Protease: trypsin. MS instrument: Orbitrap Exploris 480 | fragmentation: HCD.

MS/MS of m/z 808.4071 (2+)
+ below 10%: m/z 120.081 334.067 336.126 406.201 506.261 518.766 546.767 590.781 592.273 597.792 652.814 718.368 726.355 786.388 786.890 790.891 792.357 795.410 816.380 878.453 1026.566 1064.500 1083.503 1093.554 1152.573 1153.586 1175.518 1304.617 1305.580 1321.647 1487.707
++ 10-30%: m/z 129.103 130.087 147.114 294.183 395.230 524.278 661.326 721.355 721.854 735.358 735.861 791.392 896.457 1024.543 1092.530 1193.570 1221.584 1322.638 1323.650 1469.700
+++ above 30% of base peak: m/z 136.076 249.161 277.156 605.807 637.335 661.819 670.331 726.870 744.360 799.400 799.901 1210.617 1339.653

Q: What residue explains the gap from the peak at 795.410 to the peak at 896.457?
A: Taking the difference yields 101.047, in agreement with threonine (T), residue mass 101.048.

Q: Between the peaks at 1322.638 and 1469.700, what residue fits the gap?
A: Delta = 147.062; match: phenylalanine (F) (residue mass 147.068).

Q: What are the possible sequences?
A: YLEGEKTRDETFK
Reliability: 99%

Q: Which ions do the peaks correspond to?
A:
120.081 → imm. F
129.103 → y1-H2O
130.087 → y1-NH3
136.076 → imm. Y
147.114 → y1
249.161 → a2
277.156 → b2
294.183 → y2
395.230 → y3
406.201 → b3
506.261 → y4-H2O
524.278 → y4
546.767 → b9++
592.273 → b5
605.807 → y10++
652.814 → b11-H2O++
661.326 → y11-H2O++
661.819 → b11++
670.331 → y11++
718.368 → y12-NH3++
726.355 → b12-H2O++
726.870 → y12++
735.358 → b12++
795.410 → y6
799.400 → p-H2O++
799.901 → p-NH3++
878.453 → y7-H2O
896.457 → y7
1024.543 → y8
1092.530 → b9
1153.586 → y9
1193.570 → y10-NH3
1210.617 → y10
1221.584 → b10
1304.617 → b11-H2O
1305.580 → b11-NH3
1321.647 → y11-H2O
1322.638 → b11
1323.650 → b11 isotope
1339.653 → y11
1469.700 → b12

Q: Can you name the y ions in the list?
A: y1, y2, y3, y4, y6, y7, y8, y9, y10, y11 and y12.

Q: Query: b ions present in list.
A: b2, b3, b5, b9, b10, b11 and b12.

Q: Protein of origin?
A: Methyl-accepting chemotaxis protein (C3Y92_08820, A0A4P6HJM6, Solidesulfovibrio carbinolicus), residues 119 to 131.

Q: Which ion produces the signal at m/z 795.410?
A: The peak at m/z 795.410 comes from y6, that is, the last 6 residues (RDETFK), charge 1+.